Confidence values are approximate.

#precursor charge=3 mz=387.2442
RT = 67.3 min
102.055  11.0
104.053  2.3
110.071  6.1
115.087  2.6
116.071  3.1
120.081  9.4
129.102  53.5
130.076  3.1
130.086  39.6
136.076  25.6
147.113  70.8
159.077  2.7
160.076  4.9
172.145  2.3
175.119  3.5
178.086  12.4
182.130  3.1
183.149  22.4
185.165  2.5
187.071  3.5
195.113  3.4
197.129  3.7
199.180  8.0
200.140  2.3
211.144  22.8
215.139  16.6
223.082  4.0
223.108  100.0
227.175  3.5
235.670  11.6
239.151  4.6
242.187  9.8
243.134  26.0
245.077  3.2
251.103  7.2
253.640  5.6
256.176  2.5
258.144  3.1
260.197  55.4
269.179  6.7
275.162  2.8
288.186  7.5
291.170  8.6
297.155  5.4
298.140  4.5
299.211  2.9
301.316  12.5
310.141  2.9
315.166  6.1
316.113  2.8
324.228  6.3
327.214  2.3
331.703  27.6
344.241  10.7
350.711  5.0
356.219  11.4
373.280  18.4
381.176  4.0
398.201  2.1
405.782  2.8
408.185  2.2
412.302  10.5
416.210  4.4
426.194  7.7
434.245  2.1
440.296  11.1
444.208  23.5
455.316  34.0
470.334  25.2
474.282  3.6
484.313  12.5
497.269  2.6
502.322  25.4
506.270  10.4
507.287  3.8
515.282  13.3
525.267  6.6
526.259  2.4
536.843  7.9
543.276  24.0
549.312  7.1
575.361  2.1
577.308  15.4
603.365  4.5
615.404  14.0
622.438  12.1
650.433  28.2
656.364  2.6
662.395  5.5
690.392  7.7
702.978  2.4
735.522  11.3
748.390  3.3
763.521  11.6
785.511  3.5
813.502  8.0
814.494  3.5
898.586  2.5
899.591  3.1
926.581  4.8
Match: SYVRALPLLK [99%]
Modifications: none | Chemical formula: C55H94N14O13 | Calculated mass: 1158.7125 Da | Intensity explained: 48% | Bond coverage: 9 of 9 | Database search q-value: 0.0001 | Source protein: Novel acetylcholine receptor chaperone (Tmem35a, Q9D328) | Species: Mus musculus | Order not shown by the fragments: none
Matched peaks:
223.108 a2+
147.113 y1+
260.197 y2+
129.102 y1-H2O+
130.086 y1-NH3+
455.316 y8++
136.076 immonium Y
470.334 y4+
373.280 y3+
577.308 b5+
235.670 y4++
440.296 VRAL internal
506.270 b4+
242.187 y2-H2O+
536.843 y9++
690.392 b6+
251.103 b2+
549.312 a5+
324.228 LPL internal
253.640 b4++
662.395 a6+
405.782 y7++
327.214 VRA internal
Further peaks fit a co-eluting peptide: KADEVLEILK [z=3] - b2+ 200.140, b3+ 315.166, b4+ 444.208, y4+ 502.322, b5+ 543.276, y5+ 615.404, b6+ 656.364

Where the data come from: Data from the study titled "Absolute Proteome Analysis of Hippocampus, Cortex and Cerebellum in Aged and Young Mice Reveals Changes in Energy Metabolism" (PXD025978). Organism(s): Mus musculus. Brain regions lysed in SDS; MED FASP digestion with LysC then trypsin without cysteine alkylation; LC-MS/MS on Q Exactive HF; MaxQuant analysis with total protein approach quantification. Sample details: strain: C57BL/10J; extract: SDS lysate, MED FASP LysC and trypsin digest. The digesting enzyme was trypsin. The fragmentation method was HCD, and the measurements were made on Q Exactive HF.